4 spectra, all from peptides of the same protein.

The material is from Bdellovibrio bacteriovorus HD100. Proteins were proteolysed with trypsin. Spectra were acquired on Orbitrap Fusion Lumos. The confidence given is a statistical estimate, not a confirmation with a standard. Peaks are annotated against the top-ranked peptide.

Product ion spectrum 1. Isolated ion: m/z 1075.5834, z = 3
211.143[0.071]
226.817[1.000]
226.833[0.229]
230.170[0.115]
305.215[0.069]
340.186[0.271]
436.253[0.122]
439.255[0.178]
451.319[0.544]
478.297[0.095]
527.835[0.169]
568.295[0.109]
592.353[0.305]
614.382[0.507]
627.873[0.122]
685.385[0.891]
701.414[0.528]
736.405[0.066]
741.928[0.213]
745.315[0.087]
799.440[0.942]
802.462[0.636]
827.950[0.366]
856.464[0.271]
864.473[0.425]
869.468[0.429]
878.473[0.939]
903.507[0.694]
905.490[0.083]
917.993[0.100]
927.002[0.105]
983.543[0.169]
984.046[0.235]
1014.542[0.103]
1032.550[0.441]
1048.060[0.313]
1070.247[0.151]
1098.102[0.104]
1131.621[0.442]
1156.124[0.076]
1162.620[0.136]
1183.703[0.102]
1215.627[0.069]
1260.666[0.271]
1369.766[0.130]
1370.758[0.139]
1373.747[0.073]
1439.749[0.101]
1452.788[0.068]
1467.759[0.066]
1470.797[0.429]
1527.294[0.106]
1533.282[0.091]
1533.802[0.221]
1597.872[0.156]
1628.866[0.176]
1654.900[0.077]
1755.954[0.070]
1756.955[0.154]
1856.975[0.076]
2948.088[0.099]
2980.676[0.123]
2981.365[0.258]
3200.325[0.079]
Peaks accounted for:
451.319  y1
614.382  y2
701.414  y3
802.462  y4
903.507  y5
1032.550  y6
1131.621  y7
1260.666  y8
1373.747  y9
1470.797  y10
1628.866  y12
436.253  b1
478.297  b3^2+
527.835  b4^2+
1183.703  b5
592.353  b5^2+
627.873  b6^2+
1369.766  b7
685.385  b7^2+
741.928  b8^2+
1014.542  y6-H2O
1452.788  y10-H2O
869.468  b11-NH3^2+
917.993  b12-NH3^2+
211.143  internal PI
340.186  internal PIE
439.255  internal PIEV
568.295  internal PIEVE
305.215  cleaved tag
1370.758  b7 iso1
Suggested sequence: (+304.21)-MSK(+304.21)VEADLNGTPIEVETTSYK(+304.21)
How sure: 0.90
Competing matches: n/a

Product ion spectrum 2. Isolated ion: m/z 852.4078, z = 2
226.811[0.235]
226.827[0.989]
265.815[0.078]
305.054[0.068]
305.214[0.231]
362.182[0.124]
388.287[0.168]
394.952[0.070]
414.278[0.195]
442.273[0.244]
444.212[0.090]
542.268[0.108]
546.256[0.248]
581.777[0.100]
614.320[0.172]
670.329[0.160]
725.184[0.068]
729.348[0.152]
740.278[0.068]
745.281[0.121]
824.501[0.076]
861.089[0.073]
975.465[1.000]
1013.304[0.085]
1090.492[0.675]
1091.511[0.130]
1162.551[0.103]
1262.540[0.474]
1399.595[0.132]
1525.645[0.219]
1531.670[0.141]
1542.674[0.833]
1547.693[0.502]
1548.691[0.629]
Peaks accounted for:
542.268  y4
670.329  y6
975.465  y9
1090.492  y10
1262.540  y12
442.273  b1
614.320  b3
729.348  b4
444.212  b6^2+
1091.511  b8
546.256  b8^2+
1162.551  b9
581.777  b9^2+
362.182  y3-NH3
414.278  a1
305.214  cleaved tag
Suggested sequence: (+304.21)-HGDDSAFGAYFGR
How sure: 0.99
Competing matches: n/a

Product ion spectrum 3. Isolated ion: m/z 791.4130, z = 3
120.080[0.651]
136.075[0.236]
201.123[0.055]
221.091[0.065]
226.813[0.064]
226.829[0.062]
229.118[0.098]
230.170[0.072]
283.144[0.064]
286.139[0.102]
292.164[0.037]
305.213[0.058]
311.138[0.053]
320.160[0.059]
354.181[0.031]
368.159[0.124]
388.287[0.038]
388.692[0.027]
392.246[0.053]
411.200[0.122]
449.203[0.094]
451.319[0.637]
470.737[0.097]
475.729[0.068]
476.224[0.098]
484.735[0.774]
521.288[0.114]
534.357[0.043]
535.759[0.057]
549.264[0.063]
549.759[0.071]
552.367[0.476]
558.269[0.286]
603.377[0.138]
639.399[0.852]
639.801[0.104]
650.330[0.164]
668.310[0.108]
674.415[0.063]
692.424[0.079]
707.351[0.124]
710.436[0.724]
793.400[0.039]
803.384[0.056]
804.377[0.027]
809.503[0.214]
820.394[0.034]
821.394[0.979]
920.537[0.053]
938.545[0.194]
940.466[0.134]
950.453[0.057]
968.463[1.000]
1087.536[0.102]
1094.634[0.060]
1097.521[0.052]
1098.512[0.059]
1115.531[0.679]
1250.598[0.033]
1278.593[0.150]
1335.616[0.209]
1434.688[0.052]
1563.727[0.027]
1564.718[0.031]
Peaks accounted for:
451.319  y1
552.367  y2
639.399  y3
710.436  y4
809.503  y5
938.545  y6
1094.634  y8
392.246  b1
521.288  b2
650.330  b3
707.351  b4
821.394  b5
968.463  b6
1115.531  b7
1278.593  b8
1335.616  b9
1434.688  b10
1563.727  b11
534.357  y2-H2O
692.424  y4-H2O
920.537  y6-H2O
803.384  b5-H2O
950.453  b6-H2O
1097.521  b7-H2O
1098.512  b7-NH3
793.400  a5
940.466  a6
1087.536  a7
1250.598  a8
201.123  internal VE-CO
221.091  internal YG
229.118  internal VE
283.144  internal FY-CO
286.139  internal GVE
311.138  internal FY
320.160  internal YGV
368.159  internal FYG
449.203  internal YGVE
120.080  F immonium
136.075  Y immonium
305.213  cleaved tag
1564.718  b11 iso1
Suggested sequence: (+304.21)-SEEGNFFYGVEVASTK(+304.21)
How sure: 0.99
Competing matches: n/a

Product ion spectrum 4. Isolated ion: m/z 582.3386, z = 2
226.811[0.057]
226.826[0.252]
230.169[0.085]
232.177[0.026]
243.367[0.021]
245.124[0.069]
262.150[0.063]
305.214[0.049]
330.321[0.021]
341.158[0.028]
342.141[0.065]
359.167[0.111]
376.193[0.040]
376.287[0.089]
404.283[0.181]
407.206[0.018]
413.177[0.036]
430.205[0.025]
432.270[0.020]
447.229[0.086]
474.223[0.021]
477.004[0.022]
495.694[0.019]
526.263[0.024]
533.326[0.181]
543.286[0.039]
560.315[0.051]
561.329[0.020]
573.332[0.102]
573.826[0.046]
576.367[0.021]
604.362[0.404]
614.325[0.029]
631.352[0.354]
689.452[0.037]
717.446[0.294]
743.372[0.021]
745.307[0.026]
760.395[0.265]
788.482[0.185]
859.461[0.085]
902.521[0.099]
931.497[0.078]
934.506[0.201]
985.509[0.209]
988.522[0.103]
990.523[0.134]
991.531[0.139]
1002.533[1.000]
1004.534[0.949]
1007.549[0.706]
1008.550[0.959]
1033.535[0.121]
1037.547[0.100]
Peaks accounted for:
262.150  y2
376.193  y3
447.229  y4
560.315  y5
631.352  y6
760.395  y7
404.283  b1
533.326  b2
604.362  b3
717.446  b4
788.482  b5
902.521  b6
245.124  y2-NH3
359.167  y3-NH3
430.205  y4-NH3
543.286  y5-NH3
614.325  y6-NH3
743.372  y7-NH3
376.287  a1
576.367  a3
689.452  a4
573.332  prec-H2O^2+
573.826  prec-NH3^2+
305.214  cleaved tag
Suggested sequence: (+304.21)-VEALANSR
How sure: 0.99
Competing matches: n/a

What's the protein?
Major outer membrane protein (Bd0427, Q6MQN4).

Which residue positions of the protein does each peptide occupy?
VEALANSR (25-32), HGDDSAFGAYFGR (76-88), MSKVEADLNGTPIEVETTSYK (213-233), SEEGNFFYGVEVASTK (243-258).

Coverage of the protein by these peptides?
The sequence coverage is 58 of 353 residues, equal to 16%.